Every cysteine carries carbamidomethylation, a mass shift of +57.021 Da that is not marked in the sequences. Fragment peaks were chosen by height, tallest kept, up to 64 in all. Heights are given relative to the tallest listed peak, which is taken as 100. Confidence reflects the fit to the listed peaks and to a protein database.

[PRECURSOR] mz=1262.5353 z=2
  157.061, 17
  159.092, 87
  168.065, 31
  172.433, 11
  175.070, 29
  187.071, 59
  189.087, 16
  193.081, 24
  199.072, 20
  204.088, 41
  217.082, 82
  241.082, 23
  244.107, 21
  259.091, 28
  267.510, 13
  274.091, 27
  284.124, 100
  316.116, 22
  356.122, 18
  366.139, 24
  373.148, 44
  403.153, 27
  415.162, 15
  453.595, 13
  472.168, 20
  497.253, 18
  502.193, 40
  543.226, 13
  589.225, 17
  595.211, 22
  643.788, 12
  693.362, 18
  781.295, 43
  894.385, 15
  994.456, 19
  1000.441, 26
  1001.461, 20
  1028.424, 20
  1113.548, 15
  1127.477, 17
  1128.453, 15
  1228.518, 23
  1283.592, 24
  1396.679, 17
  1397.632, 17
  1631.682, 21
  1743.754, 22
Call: SEMPADPYHVTICEIWGEESSS [fairly high]
Molecular formula: C108H158N26O40S2
Monoisotopic mass: 2523.0570 Da
Intensity explained: 49%
Taxon: Homo sapiens
Measured neutral mass: 2523.056 Da
Order not fixed by the main ion series: S1-E2, M3-H9, I12-E14, G17-S20
Fragment assignments: immonium W 159.092, y2-H2O 175.070, a2 189.087, y2 193.081, b2-H2O 199.072, b2 217.082, int PAD 284.124, int WGE 373.148, int MPAD 415.162, int WGEE 502.193, y6 595.211, y7 781.295, y8 894.385, b9 1028.424, b10 1127.477, b11 1228.518, b15 1743.754

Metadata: The sample is from Homo sapiens. Conditions of this sample: material: spermatozoa; clinical group: healthy normozoospermic fertile. The protein sample was treated with trypsin for digestion. Recorded on Q Exactive HF.